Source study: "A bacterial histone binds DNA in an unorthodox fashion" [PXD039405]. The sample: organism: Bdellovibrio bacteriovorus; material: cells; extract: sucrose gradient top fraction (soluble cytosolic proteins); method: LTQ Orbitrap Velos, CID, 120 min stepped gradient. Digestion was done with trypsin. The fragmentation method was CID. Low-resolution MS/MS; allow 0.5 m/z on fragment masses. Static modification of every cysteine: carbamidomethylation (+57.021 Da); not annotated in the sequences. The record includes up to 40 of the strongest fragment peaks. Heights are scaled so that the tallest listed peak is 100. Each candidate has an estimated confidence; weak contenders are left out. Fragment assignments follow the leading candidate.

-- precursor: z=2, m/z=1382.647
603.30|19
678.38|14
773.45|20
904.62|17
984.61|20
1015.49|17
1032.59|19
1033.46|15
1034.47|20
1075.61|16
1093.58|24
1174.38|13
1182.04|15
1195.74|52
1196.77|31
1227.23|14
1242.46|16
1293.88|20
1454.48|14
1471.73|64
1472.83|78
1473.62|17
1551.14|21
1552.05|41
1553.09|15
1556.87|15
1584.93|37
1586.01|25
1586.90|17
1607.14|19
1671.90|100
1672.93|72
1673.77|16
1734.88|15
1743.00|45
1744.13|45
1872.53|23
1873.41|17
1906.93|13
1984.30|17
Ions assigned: b5 678.38, y7 773.45, y8 904.62, y9 1032.59, y9 isotope 1033.46, b9-H2O 1075.61, b9 1093.58, y10 1195.74, y10 isotope 1196.77, y12 1471.73, y13 1584.93, y13 isotope 1586.01, y14 1671.90, y14 isotope 1672.93, y15 1743.00, y15 isotope 1744.13
First choice: FWESQSQEASLEFYQMAVDEIVK
Match confidence: 0.90
Modified residues: none | Calculated monoisotopic mass: 2763.2738 Da | Explained intensity: 55% | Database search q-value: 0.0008 | Source protein: Aminoglycoside phosphotransferase domain-containing protein (B9G79_17525, A0A1Z3NCQ3) | Location: 101-123 | Species: Bdellovibrio bacteriovorus